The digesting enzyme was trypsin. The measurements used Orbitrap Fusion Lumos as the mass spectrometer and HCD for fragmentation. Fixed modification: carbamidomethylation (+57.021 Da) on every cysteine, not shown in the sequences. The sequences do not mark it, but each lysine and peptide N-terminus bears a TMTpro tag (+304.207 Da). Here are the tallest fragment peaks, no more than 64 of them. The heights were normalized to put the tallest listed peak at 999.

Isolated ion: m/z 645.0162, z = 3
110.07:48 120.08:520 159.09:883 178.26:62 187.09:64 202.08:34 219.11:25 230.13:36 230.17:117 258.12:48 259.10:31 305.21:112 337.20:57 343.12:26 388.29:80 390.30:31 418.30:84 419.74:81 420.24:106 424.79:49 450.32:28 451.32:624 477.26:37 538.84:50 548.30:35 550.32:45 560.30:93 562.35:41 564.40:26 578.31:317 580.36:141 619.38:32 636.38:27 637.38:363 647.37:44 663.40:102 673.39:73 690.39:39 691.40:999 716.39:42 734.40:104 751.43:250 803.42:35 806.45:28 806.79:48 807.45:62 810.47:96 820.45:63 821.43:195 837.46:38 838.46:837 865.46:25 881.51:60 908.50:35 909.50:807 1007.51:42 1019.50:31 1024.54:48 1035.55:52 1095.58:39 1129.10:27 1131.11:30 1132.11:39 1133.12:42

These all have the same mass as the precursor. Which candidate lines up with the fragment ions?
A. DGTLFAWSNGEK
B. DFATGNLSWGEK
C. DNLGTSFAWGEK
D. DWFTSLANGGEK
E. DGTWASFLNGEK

A fits best. Per candidate, the matched b and y ions number 14 for A, 4 for B, 5 for C, 4 for D and 7 for E.

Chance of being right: 99%
Identified fragments: 120.08 (Imm-F), 159.09 (Imm-W), 202.08 (SN internal), 219.11 (FA internal), 230.13 (AW-CO internal), 258.12 (AW internal), 259.10 (SNG internal), 305.21 (whole tag), 419.74 (y(5)²⁺), 420.24 (b(1)), 451.32 (y(1)), 477.26 (b(2)), 548.30 (y(7)²⁺), 550.32 (a(3)), 560.30 (b(3)-H2O), 562.35 (y(2)-H2O), 578.31 (b(3)), 580.36 (y(2)), 619.38 (y(3)-H2O), 637.38 (y(3)), 663.40 (a(4)), 673.39 (b(4)-H2O), 691.40 (b(4)), 734.40 (y(4)-NH3), 751.43 (y(4)), 810.47 (a(5)), 820.45 (b(5)-H2O), 821.43 (y(5)-NH3), 838.46 (b(5)), 881.51 (a(6)), 909.50 (b(6)), 1007.51 (y(6)-NH3), 1024.54 (y(6)), 1095.58 (b(7))